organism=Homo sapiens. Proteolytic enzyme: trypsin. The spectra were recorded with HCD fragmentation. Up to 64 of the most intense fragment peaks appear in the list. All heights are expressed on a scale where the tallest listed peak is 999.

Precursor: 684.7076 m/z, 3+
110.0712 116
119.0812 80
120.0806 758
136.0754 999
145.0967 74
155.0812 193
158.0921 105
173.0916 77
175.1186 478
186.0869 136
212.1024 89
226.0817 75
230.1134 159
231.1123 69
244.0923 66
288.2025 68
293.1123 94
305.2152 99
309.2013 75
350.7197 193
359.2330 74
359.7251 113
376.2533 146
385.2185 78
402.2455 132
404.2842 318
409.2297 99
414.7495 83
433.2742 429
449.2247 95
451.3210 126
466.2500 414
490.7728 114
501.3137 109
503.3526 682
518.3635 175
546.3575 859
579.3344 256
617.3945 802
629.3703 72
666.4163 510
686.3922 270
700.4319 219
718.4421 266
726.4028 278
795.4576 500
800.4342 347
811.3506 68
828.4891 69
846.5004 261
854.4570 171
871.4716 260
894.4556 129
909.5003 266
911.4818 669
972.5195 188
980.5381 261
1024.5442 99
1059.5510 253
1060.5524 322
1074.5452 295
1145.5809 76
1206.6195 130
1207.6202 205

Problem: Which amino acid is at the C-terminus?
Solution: The residue is arginine (R).

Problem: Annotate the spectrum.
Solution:
* 175.1186 = y1
* 288.2025 = y2
* 402.2455 = y3
* 501.3137 = y4
* 629.3703 = y5
* 686.3922 = y6
* 800.4342 = y7
* 871.4716 = y8
* 972.5195 = y9
* 1059.5510 = y10
* 1206.6195 = y11
* 376.2533 = b1
* 433.2742 = b2
* 546.3575 = b3
* 617.3945 = b4
* 718.4421 = b5
* 846.5004 = b6
* 158.0921 = y1-NH3
* 385.2185 = y3-NH3
* 700.4319 = b5-H2O
* 828.4891 = b6-H2O
* 518.3635 = a3
* 145.0967 = int. AT-CO
* 155.0812 = int. AT-H2O
* 173.0916 = int. AT
* 186.0869 = int. AN
* 212.1024 = int. TQ-H2O
* 230.1134 = int. TQ
* 120.0806 = imm F
* 305.2152 = intact tag
* 1060.5524 = y10 iso1

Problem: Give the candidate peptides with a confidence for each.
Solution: [TMTpro]-AGIATQFSTANGQVNLR
Estimated confidence: 99%
Probable second peptide in the scan: [TMTpro]-VVYENAYGQFIGPHR [z=3] - y3 409.2297, y4 466.2500, b2 503.3526, y5 579.3344, b3 666.4163, y6 726.4028, b4 795.4576, y7 854.4570, b5 909.5003, y8 911.4818, b6 980.5381, y9 1074.5452, y10 1145.5809